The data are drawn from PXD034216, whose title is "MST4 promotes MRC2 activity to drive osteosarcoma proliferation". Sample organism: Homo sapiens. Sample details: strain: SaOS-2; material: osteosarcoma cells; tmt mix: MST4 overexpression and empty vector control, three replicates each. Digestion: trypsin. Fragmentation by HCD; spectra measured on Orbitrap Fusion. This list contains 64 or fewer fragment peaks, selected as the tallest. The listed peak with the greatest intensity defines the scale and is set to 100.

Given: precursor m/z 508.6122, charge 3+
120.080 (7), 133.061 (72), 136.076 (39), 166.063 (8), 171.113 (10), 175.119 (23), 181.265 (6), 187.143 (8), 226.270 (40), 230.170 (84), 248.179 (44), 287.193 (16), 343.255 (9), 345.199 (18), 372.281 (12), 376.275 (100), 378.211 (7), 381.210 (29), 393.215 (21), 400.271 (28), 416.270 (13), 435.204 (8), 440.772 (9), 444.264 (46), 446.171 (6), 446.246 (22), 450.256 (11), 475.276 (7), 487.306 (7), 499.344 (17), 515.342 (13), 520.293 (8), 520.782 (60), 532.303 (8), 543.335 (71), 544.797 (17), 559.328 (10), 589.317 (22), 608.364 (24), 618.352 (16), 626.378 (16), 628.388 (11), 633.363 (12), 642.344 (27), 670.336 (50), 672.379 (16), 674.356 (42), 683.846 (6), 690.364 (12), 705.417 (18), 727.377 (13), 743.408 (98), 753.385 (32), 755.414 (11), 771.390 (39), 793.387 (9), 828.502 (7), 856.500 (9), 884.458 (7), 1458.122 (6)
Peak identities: y1 +K[+229.1629] = 376.275, y3 +TM = 608.364, y4 +P = 705.417, b1 +[+229.1629]-D = 345.199, b2 +V = 444.264, b3 +V = 543.335, b4 +M[+15.9949] = 690.364, b5-CH4SO = 755.414, a2 = 416.270, a3 = 515.342, cleaved tag = 230.170
Peptide call: [+229.1629]-DVVM[+15.9949]EPTMK[+229.1629] - almost certain, 99%
Mods: a TMT 6/10/11-plex tag on the N-terminus, oxidation on M4 and a TMT 6/10/11-plex tag on K9
Chemical formula: C60[13C]8H116N12[15N]2O20S2
Precursor mass error: +0.5 ppm
Explained intensity: 29%
Bonds covered: 7 of 8
Protein: RNA cytidine acetyltransferase (NAT10, Q9H0A0)
Location: 923-931
Species: Homo sapiens
Observed mass: 1522.815 Da
Residues the ladder does not order: T7-M8